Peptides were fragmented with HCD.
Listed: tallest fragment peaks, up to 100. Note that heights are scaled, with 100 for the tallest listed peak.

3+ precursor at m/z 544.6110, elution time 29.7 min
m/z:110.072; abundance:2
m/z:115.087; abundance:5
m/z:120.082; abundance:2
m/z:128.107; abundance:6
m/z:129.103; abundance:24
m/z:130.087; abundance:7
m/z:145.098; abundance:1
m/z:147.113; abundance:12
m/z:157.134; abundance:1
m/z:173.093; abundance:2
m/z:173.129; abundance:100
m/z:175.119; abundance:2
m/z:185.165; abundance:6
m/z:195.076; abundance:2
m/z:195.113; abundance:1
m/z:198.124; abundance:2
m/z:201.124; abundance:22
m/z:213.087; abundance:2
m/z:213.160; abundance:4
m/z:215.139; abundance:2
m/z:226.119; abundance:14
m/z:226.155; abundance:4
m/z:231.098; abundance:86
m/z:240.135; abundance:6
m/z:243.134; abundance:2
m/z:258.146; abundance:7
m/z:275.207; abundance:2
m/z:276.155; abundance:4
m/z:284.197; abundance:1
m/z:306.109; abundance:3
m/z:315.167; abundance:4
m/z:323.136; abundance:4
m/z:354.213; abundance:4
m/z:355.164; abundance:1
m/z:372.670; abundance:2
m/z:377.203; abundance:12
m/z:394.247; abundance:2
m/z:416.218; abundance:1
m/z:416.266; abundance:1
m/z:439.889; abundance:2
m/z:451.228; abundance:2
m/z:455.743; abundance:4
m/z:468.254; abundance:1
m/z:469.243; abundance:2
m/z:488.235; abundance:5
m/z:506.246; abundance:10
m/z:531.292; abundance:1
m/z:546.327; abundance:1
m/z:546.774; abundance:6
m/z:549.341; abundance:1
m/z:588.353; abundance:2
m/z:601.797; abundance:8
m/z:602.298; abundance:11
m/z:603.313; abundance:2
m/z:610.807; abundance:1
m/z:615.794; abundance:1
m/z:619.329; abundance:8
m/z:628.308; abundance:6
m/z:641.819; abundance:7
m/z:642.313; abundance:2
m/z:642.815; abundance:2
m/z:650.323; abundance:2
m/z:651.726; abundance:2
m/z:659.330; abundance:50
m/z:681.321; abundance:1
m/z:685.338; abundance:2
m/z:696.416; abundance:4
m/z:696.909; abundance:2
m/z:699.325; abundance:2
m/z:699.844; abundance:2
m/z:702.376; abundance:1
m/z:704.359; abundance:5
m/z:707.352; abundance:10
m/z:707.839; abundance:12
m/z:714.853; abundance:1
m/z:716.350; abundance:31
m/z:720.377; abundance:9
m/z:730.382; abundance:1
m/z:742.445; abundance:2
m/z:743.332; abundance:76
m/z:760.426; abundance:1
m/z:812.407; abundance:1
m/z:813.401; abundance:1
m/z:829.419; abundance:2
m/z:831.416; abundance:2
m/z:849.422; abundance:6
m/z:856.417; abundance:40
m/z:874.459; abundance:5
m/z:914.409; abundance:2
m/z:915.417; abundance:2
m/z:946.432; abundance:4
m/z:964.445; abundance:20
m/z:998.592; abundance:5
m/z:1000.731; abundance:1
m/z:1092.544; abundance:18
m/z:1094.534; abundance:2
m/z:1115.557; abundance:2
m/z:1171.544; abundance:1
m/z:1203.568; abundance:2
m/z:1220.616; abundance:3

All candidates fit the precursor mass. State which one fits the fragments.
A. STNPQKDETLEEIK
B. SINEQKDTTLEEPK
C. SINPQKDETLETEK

Select C (SINPQKDETLETEK).

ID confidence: confident
What each peak is:
129.103 → y1-H2O
130.087 → y1-NH3
147.113 → y1
173.129 → a2
198.124 → int. PQ-CO
201.124 → b2
213.087 → int. ET-H2O
215.139 → int. TL
226.119 → int. PQ
231.098 → int. ET
243.134 → int. LE
258.146 → y2-H2O
276.155 → y2
315.167 → b3
354.213 → int. PQK
377.203 → y3
439.889 → y11^3+
468.254 → int. NPQK
469.243 → int. PQKD
488.235 → y4-H2O
506.246 → y4
546.774 → y9^2+
601.797 → y10-H2O^2+
602.298 → y5-NH3
610.807 → y10^2+
619.329 → y5
628.308 → b11^2+
650.323 → y11-H2O^2+
659.330 → y11^2+
707.352 → y12-H2O^2+
707.839 → y12-NH3^2+
716.350 → y12^2+
720.377 → y6
831.416 → y7-H2O
849.422 → y7
946.432 → y8-H2O
964.445 → y8
1092.544 → y9
1203.568 → y10-NH3